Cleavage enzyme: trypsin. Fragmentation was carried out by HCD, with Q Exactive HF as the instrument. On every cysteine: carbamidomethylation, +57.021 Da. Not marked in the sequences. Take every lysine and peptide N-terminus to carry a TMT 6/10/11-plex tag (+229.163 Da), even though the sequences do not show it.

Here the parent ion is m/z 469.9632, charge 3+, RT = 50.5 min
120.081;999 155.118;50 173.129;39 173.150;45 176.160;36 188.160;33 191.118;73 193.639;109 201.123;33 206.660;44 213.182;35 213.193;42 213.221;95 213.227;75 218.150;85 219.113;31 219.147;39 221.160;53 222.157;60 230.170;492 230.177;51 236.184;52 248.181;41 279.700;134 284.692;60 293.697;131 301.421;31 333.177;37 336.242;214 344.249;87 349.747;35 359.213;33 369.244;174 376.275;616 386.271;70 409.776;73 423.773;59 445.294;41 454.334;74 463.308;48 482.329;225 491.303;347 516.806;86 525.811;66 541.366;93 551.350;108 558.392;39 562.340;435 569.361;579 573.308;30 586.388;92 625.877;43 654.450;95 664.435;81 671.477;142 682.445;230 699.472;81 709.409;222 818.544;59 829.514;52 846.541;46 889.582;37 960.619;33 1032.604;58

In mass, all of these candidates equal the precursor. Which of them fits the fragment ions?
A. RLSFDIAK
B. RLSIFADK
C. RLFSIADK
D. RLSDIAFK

Candidate B, RLSIFADK.

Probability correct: 99%
Peaks accounted for: 376.275: y1; 491.303: y2; 562.340: y3; 709.409: y4; 386.271: b1; 193.639: b1++; 586.388: b3; 293.697: b3++; 699.472: b4; 846.541: b5; 423.773: b5++; 1032.604: b7; 516.806: b7++; 482.329: b2-NH3; 569.361: b3-NH3; 284.692: b3-H2O++; 682.445: b4-NH3; 829.514: b5-NH3; 558.392: a3; 671.477: a4; 818.544: a5; 173.129: int LS-CO; 191.118: int FA-CO; 201.123: int LS; 219.113: int FA; 120.081: immonium F; 230.170: cleaved tag